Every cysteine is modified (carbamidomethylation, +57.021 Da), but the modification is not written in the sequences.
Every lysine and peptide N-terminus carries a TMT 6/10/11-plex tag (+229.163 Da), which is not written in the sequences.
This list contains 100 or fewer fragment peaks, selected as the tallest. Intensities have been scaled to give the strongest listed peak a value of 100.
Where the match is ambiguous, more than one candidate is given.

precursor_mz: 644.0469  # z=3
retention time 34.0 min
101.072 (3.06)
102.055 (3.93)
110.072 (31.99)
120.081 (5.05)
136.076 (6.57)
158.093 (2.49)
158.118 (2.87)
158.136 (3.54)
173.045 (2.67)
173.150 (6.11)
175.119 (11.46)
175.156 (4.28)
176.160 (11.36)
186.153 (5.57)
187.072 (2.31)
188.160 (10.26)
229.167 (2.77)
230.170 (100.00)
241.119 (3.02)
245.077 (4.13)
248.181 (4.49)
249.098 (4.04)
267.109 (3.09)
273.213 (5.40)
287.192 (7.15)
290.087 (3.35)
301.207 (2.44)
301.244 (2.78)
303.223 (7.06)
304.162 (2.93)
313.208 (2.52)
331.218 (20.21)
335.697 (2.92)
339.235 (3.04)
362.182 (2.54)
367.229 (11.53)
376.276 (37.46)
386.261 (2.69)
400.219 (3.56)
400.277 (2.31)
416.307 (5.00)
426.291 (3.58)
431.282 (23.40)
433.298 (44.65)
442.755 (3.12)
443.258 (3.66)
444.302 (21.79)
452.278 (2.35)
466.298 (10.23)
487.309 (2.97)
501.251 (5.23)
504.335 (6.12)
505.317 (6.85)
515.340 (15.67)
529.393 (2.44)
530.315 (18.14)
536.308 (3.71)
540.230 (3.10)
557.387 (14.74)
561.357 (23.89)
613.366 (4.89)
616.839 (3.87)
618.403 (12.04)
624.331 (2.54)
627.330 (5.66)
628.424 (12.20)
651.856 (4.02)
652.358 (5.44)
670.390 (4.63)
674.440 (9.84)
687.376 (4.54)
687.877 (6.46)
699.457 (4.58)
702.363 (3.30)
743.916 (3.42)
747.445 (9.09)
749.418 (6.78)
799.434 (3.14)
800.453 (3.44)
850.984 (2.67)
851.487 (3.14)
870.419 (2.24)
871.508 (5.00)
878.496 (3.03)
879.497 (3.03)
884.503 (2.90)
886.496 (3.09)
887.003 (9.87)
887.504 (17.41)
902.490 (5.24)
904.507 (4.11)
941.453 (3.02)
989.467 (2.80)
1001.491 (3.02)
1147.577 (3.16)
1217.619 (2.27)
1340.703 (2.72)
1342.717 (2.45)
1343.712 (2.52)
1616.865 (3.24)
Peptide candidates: {"TLLAAGDKD[Dehydrated]GDGK": "tentative, 45%", "TLLAAGDKDGD[Dehydrated]GK": "tentative, 40%"}
Positional isomers that this scan does not fully resolve.
Protein's organism: Mus musculus
What each peak is under the best match: intact tag = 230.170; y2 = 433.298; y1 = 376.276; b2 = 444.302; b1 = 331.218; y6++ = 530.315; b3 = 557.387; b4 = 628.424; a1 = 303.223; b11++ = 749.418; y10++ 13C = 687.877; internal GDKD[Dehydrated] = 627.330; y9++ 13C = 652.358; a2 = 416.307; b7 = 871.508; b5 = 699.457; y10++ = 687.376; y9++ = 651.856; b2-H2O = 426.291; y12++ = 800.453; y11++ = 743.916; y5 = 702.363; a3 = 529.393

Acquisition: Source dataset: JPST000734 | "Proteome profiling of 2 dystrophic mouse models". Sample from Mus musculus. Recorded for this sample: strain: C57BL/6 background; material: tibialis anterior muscle; health: mixed: healthy and Duchenne muscular dystrophy models; time: 16 weeks of age; multiplexed genotypes: wild type, mdx, mdx52 (3 mice each); fraction: IEF fraction 62. Enzymatic digestion was performed using trypsin. Instrument: Q Exactive; fragmentation: HCD.